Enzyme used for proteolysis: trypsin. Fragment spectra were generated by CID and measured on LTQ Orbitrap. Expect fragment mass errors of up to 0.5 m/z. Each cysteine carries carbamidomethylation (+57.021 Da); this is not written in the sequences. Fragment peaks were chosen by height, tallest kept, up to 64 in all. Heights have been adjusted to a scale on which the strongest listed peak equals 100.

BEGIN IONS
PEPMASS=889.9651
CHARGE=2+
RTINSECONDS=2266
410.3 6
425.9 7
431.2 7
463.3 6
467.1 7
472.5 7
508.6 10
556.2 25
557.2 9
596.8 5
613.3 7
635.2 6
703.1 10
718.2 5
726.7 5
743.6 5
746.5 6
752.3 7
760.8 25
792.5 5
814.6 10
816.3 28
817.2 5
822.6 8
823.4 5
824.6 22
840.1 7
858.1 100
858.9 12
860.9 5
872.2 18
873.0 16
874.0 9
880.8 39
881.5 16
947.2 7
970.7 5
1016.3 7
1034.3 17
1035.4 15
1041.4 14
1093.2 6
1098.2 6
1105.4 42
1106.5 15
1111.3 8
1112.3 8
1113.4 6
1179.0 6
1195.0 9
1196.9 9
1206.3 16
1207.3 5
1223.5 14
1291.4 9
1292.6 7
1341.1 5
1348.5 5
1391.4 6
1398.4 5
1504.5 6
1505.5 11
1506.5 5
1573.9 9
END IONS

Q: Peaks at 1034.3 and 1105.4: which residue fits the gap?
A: The difference is 71.1, which corresponds to alanine (A), residue mass 71.0.

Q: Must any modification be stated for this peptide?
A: Yes, the peptide is modified: oxidation on M10.

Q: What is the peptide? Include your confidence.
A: {"MQNGGWAFAM[+15.9949]IPAIKK": "99%"}

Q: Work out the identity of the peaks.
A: 431.2 b4 | 556.2 y5 | 557.2 y5 iso1 | 703.1 y13++ | 760.8 y14++ | 816.3 y7 | 817.2 y7 iso1 | 824.6 y15++ | 880.8 precursor-H2O++ | 1016.3 y9-H2O | 1034.3 y9 | 1093.2 b10-NH3 | 1105.4 y10 | 1106.5 y10 iso1 | 1206.3 b11-NH3 | 1207.3 b11-NH3 iso1 | 1223.5 b11 | 1291.4 y11 | 1348.5 y12 | 1391.4 b13 | 1504.5 b14

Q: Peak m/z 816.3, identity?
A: Peak m/z 816.3 -> y7: the last 7 residues (MIPAIKK), charge 1+.

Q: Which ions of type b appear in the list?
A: b4, b11, b13 and b14.

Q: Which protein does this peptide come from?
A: PTS system IID component (Man family) (C8U37_10883, A0A2T5IL09), residues 36 to 51.